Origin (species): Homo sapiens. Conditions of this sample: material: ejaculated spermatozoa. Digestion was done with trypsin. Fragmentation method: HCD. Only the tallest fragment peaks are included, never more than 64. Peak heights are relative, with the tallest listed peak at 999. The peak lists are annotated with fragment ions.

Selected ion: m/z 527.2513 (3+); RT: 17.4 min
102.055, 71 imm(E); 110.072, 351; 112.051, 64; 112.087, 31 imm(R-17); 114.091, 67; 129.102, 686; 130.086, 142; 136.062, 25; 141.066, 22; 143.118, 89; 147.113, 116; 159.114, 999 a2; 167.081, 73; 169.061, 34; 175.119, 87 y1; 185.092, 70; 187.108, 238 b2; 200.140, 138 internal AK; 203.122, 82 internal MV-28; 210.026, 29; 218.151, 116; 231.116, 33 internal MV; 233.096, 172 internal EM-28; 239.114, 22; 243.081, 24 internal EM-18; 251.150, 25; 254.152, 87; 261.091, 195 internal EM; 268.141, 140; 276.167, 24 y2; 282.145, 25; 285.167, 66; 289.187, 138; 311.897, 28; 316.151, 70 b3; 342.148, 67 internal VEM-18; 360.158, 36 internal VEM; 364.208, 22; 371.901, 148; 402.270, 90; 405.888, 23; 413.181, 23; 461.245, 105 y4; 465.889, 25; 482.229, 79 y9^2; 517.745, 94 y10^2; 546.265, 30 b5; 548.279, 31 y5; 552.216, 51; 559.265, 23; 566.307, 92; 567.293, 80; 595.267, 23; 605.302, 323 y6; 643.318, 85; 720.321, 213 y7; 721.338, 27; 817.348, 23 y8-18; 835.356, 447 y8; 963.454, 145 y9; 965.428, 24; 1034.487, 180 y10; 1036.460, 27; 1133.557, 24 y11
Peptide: SVEMVAKDDGSGQTR
Confidence: 99%
Chemical formula: C62H106N20O26S; Calculated mass: 1578.7308 Da; Mass error: +0.8 ppm; Bond coverage: 12 of 14; Source protein: Nuclear pore membrane glycoprotein 210-like (NUP210L, Q5VU65); Location: 835-849; Species: Homo sapiens; Precursor neutral mass: 1578.732 Da